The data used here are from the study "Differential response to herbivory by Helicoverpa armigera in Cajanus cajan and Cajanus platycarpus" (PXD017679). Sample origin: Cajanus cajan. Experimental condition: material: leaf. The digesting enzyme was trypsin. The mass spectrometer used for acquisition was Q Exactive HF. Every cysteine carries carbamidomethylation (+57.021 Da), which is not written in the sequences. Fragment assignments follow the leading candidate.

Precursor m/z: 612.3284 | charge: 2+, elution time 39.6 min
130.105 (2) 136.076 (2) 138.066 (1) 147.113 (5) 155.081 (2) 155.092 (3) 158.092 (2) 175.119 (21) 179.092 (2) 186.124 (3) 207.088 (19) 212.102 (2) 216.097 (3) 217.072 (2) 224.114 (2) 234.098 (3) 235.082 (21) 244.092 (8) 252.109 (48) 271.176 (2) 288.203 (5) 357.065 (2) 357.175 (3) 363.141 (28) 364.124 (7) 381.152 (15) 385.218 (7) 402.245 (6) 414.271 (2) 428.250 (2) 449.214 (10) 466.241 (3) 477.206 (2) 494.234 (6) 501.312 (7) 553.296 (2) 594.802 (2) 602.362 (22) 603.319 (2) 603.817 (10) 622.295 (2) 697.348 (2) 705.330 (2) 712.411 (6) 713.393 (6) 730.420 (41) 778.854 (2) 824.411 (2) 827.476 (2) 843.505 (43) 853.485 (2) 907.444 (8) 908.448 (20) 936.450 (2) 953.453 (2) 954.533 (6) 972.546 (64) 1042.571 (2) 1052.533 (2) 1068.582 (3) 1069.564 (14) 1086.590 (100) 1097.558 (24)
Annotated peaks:
175.12 y1 +R
288.20 y2 +I
402.25 y3 +N
501.31 y4 +V
602.36 y5 +T
730.42 y6 +Q
843.51 y7 +I
972.55 y8 +E
1086.59 y9 +N
252.11 b2 +HN
381.15 b3 +E
494.23 b4 +I
622.30 b5 +Q
936.45 b8 +TVN
158.09 y1-NH3
271.18 y2-NH3
385.22 y3-NH3
712.41 y6-H2O
713.39 y6-NH3
954.53 y8-H2O
1068.58 y9-H2O
1069.56 y9-NH3
234.10 b2-H2O
235.08 b2-NH3
363.14 b3-H2O
364.12 b3-NH3
477.21 b4-NH3
705.33 b6-H2O
224.11 a2
466.24 a4
603.32 parent-H2O^2
603.82 parent-NH3^2
216.10 internal NE-CO
244.09 internal NE
357.18 internal NEI
428.25 internal TVNI
Sequence: HNEIQTVNIR [high, 99%]
Molecular formula: C51H86N18O17; Error: +0.3 ppm; Intensity explained: 81%; Bonds covered: 9 of 9; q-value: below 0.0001; From protein: Coatomer subunit beta'-2 (KK1_000399, A0A151SHG2); Position in protein: 312-321